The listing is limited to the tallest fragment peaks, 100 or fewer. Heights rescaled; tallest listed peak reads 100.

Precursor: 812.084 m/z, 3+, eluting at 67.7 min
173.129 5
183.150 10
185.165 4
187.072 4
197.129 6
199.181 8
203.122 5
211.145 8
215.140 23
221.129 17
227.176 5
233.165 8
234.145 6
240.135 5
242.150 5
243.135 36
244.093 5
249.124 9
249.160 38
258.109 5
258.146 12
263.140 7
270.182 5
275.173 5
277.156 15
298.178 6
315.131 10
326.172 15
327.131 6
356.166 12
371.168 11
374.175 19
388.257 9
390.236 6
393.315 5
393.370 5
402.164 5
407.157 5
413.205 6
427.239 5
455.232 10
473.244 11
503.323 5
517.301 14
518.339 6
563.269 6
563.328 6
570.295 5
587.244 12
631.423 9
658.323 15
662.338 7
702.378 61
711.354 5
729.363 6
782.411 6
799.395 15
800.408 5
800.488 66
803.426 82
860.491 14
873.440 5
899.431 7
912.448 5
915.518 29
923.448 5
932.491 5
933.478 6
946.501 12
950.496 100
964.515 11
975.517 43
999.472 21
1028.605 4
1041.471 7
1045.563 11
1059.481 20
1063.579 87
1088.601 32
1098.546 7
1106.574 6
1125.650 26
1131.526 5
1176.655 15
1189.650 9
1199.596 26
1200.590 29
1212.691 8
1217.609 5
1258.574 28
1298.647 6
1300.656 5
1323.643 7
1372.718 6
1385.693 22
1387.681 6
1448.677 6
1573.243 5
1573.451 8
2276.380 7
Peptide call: ELMVGQASNEAQILFTGQELQK
ID confidence: very strong
PTMs: none; Formula: C105H172N28O36S; Calculated mass: 2433.2210 Da; Explained intensity: 46%; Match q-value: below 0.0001; Neutral mass: 2433.230 Da
Fragment annotation:
275.173: y2
388.257: y3
517.301: y4
702.378: y6
803.426: y7
950.496: y8
1063.579: y9
1176.655: y10
243.135: b2
374.175: b3
473.244: b4
658.323: b6
729.363: b7
1059.481: b10
1258.574: b12
258.146: y2-NH3
932.491: y8-H2O
933.478: y8-NH3
1045.563: y9-H2O
356.166: b3-H2O
455.232: b4-H2O
711.354: b7-H2O
1041.471: b10-H2O
215.140: a2
199.181: internal IL-CO
227.176: internal IL
242.150: internal QI
244.093: internal NE
258.109: internal QE
315.131: internal NEA
402.164: internal ASNE
Another precursor seems to contribute: TFKPLFETVC[Carbamidomethyl]SPIDPSIITAAK [z=3] - b2 249.124, y4 390.236, y5 503.323, y8 800.488, y9 915.518, b8 964.515, y10 1028.605, y11 1125.650, y12 1212.691, y13 1372.718

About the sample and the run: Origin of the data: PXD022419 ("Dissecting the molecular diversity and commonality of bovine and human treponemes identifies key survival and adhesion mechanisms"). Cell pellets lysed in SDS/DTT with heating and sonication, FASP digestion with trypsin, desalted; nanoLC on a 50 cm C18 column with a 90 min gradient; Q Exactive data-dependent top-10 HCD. Sample details: organism: Treponema phagedenis; material: cell pellet. Protease for the digest: trypsin. Data were collected on Q Exactive.